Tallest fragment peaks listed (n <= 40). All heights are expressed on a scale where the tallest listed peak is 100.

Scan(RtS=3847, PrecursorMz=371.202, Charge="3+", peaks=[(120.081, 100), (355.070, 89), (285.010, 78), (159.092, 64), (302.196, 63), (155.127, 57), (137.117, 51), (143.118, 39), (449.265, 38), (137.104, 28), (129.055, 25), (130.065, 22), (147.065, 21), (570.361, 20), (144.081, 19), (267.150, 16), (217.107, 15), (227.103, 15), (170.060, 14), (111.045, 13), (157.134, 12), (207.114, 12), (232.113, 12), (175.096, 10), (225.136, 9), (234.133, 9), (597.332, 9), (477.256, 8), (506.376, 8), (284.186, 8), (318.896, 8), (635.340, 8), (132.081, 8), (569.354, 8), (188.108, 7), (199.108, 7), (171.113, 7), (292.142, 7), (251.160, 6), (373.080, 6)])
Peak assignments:
- y1 +K(+8.01), 155.127
- y2 +F, 302.196
- y3 +F, 449.265
- y3(2+), 225.136
- y4 +W, 635.340
- b2 +NK(+8.01), 251.160
- b4 +PE, 477.256
- y1-H2O, 137.117
- y2-H2O, 284.186
- b2-NH3, 234.133
- imm. F, 120.081
- imm. W, 159.092
Best match: NK(+8.01)PEWFFK(+8.01)
Match confidence: confident
Modifications: a heavy SILAC label on K2 and a heavy SILAC label on K8; Explained intensity: 44%; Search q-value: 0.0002; Protein match: Glutathione S-transferase omega-1 (GSTO1, P78417); Protein positions: 58-65; Species: Homo sapiens; Measured neutral mass: 1110.584 Da

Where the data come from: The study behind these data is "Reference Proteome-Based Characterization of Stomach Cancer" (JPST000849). The sample is from Homo sapiens. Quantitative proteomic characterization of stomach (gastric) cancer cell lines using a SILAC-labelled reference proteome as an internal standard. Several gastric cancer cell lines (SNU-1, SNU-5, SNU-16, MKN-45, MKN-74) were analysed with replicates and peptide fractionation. The sample: strain: SNU-1; material: cells; health: stomach cancer; fraction: fraction 7. Digestion: trypsin. The instrument was Q Exactive, and the fragmentation method was HCD.